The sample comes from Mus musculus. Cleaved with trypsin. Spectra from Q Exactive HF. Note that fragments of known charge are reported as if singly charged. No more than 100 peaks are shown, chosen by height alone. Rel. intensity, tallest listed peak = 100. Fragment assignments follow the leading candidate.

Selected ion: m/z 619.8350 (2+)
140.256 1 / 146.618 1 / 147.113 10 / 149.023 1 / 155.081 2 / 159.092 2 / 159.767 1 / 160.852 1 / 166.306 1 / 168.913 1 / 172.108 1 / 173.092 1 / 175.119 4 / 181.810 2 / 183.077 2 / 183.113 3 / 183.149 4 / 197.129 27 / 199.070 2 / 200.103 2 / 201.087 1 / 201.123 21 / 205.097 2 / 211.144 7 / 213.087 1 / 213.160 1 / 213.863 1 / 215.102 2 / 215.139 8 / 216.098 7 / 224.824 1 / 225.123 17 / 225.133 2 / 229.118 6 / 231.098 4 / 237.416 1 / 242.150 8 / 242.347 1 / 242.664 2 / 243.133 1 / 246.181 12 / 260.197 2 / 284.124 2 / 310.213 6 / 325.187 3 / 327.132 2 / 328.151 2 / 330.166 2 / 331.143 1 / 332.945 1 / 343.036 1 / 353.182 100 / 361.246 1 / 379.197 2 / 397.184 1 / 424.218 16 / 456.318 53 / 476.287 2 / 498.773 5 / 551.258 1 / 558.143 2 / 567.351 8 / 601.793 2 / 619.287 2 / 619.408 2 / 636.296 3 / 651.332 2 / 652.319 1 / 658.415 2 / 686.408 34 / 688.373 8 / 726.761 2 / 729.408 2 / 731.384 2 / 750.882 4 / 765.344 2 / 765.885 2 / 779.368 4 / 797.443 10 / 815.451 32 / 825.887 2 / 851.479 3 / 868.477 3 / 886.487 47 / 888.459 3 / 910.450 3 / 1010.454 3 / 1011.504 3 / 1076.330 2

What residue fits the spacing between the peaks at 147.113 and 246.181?
The gap equals 99.068 and corresponds to valine (V), which has a residue mass of 99.068.

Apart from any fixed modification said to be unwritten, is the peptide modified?
Yep: cyclisation to pyroglutamate on the N-terminus.

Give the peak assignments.
147.113 y(1) +K | 246.181 y(2) +V | 456.318 y(4) +PI | 686.408 y(6) +TE | 815.451 y(7) +E | 886.487 y(8) +A | 225.123 b(2) +[-17.0265]-QL | 353.182 b(3) +Q | 424.218 b(4) +A | 567.351 y(5)-18 | 797.443 y(7)-18 | 868.477 y(8)-18 | 498.773 y(9)-18^2 | 636.296 b(6)-18 | 765.344 b(7)-18 | 197.129 a(2) | 325.187 a(3) | 172.108 internal-QA-28 | 173.092 internal-AE-28 | 183.077 internal-AE-18 | 183.149 internal-PI-28 | 200.103 internal-QA | 201.087 internal-AE | 211.144 internal-PI | 213.087 internal-ET-18 | 213.160 internal-IV | 231.098 internal-ET | 242.150 internal-LQ | 310.213 internal-PIV | 328.151 internal-TEP

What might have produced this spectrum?
  [-17.0265]-QLQAETEPIVK (confident)

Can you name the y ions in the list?
y1, y2, y4, y6, y7 and y8.

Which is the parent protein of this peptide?
Eukaryotic translation initiation factor 3 subunit E (Eif3e, P60229), residues 83 to 93.